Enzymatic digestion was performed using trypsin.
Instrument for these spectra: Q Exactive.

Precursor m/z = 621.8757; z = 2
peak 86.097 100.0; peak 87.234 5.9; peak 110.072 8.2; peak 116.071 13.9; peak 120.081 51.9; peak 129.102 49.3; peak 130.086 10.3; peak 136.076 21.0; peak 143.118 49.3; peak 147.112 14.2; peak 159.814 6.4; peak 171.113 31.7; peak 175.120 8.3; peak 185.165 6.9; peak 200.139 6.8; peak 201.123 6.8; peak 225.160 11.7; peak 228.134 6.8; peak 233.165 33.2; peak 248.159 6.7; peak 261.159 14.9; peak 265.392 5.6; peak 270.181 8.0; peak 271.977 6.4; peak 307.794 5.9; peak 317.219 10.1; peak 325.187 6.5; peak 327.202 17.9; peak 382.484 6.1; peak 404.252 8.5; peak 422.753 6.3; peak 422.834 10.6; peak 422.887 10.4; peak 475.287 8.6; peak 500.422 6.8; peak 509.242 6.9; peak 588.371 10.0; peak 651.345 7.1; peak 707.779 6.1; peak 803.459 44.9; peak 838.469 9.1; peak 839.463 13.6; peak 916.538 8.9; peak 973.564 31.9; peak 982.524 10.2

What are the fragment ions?
mz,ion
147.112,y_1 +K
317.219,y_3 +GL
404.252,y_4 +S
475.287,y_5 +A
588.371,y_6 +L
803.459,y_8 +SQ
916.538,y_9 +I
973.564,y_10 +G
171.113,b_2 +GL
270.181,b_3 +V
327.202,b_4 +G
129.102,y_1-H2O
130.086,y_1-NH3
143.118,a_2
201.123,IS internal
86.097,imm. L/I

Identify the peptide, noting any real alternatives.
GLVGISQLASGLK, probability 0.99

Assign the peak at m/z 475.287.
For m/z 475.287, the assignment is y_5: the last 5 residues (ASGLK), charge 1+.

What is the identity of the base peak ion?
You are looking at imm. L/I at m/z 86.097, which corresponds to the immonium ion of leucine or isoleucine.